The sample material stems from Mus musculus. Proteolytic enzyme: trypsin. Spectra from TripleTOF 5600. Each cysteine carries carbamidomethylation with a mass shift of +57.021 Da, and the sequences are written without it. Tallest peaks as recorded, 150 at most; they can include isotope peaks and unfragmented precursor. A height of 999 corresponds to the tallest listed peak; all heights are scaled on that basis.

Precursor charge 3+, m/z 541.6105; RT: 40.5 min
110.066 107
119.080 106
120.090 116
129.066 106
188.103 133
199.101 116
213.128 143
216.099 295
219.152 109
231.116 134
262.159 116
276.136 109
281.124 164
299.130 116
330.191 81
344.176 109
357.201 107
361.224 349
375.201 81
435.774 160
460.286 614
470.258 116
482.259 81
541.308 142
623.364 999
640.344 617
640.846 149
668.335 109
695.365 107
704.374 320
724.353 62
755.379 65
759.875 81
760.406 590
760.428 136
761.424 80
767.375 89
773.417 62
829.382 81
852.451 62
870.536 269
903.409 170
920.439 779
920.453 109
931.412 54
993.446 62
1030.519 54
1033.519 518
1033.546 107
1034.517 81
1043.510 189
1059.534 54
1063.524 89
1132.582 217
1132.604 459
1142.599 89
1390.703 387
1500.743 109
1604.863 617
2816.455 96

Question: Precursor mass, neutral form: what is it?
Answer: 1621.810 Da, which is the difference m/z − 1.00728 multiplied by 3.

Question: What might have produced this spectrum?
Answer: NTQFVLCHYVVSR [99%]

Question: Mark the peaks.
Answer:
361.224 y3+
460.286 y4+
623.364 y5+
760.406 y6+
920.439 y7+
1033.519 y8+
1132.604 y9+
640.344 y10++
704.374 y11++
216.099 b2+
903.409 y7-NH3+
1390.703 y11-NH3+
695.365 y11-H2O++
188.103 a2+
276.136 int. QF
640.846 y10++ M+1
1034.517 y8+ M+1

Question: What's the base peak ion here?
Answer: The m/z 623.364 peak is y5+, meaning the last 5 residues (YVVSR), charge 1+.

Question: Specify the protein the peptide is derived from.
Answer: Sterol 26-hydroxylase, mitochondrial (Cyp27a1, Q9DBG1), residues 424 to 436.

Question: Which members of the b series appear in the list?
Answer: b2.